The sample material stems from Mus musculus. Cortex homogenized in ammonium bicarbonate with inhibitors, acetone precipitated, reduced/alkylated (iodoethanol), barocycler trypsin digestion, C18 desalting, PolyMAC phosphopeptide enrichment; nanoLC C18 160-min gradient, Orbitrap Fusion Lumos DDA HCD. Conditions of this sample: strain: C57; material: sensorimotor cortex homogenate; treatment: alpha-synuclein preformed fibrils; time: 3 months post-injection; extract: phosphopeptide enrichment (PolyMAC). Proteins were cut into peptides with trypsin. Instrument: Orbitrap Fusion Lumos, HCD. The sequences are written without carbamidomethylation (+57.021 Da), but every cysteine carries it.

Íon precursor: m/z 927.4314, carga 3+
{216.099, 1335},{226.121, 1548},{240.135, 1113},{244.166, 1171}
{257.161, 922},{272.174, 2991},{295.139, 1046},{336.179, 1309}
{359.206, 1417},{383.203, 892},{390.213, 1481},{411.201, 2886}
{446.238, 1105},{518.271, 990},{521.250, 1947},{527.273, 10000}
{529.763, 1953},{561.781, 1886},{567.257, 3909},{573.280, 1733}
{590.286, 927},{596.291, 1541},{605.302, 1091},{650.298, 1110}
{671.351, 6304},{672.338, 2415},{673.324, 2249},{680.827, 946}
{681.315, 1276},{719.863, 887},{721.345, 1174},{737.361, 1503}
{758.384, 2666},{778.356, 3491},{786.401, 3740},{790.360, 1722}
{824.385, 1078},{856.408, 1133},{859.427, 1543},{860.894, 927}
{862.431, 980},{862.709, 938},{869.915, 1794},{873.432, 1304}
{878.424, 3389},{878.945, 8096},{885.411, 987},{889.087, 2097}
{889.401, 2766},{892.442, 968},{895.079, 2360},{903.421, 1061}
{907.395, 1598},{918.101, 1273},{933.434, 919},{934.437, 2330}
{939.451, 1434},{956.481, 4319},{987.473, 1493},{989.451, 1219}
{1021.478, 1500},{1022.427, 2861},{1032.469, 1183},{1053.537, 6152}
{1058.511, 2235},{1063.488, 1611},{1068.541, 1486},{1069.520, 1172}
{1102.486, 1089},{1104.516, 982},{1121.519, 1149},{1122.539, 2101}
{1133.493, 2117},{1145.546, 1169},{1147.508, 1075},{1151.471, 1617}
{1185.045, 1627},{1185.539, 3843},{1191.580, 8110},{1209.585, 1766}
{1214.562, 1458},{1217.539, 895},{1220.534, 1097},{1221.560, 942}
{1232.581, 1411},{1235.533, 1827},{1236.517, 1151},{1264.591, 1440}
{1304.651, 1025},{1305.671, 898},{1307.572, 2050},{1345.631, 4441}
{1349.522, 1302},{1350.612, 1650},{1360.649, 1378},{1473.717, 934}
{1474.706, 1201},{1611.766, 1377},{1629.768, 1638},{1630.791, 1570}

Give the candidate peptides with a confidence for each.
KQAEDTISNASSQLSS[Phospho]PPTSPQSSPR [confident]

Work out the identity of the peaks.
y2 +PR = 272.174; y3 +S = 359.206; y4 +S = 446.238; y6 +PQ = 671.351; y6^2 = 336.179; y7 +S = 758.384; y8 +T = 859.427; y9 +P = 956.481; y10 +P = 1053.537; y10^2 = 527.273; y11 +S[Phospho] = 1220.534; y12 +S = 1307.572; b2 +KQ = 257.161; b6 = 673.324; b7 +I = 786.401; b8 +S = 873.432; b9 +N = 987.473; b10 +A = 1058.511; b10^2 = 529.763; b11 +S = 1145.546; b11^2 = 573.280; b12 +S = 1232.581; b13 +Q = 1360.649; b13^2 = 680.827; b14 +L = 1473.717; b14^2 = 737.361; y9-17 = 939.451; y10-18^2 = 518.271; y11-98^2 = 561.781; y12-98 = 1209.585; y12-98^2 = 605.302; b2-17 = 240.135; b8-17 = 856.408; b10-17^2 = 521.250; b12-18 = 1214.562; b16-98 = 1629.768; internal SQ = 216.099; internal PQ = 226.121

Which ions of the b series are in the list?
b2, b6, b7, b8, b9, b10, b11, b12, b13 and b14.

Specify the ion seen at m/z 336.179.
The peak at m/z 336.179 is y6^2: the last 6 residues (PQSSPR), charge 2+.

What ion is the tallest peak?
Ion: y10^2. m/z: 527.273. Corresponds to the last 10 residues (PPTSPQSSPR), charge 2+.

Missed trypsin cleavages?
The enzyme failed to cut after K1, giving a count of 1.